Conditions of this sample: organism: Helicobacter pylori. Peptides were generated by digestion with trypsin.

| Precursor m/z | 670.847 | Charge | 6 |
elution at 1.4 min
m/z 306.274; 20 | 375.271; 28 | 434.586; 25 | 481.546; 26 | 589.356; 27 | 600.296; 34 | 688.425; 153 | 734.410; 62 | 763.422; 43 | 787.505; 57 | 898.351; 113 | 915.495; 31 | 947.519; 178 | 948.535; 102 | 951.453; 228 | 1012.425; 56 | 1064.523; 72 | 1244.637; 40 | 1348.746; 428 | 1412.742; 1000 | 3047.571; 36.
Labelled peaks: y11 1412.742, y12^2 +L 763.422, b7 898.351, y11-CH4SO 1348.746
Sequence: M(+15.99)EQNHQNLQSQFFIEHILQILPHRYPM(+15.99)LLVDR [tentative, 60%]
Measured neutral mass: 4019.038 Da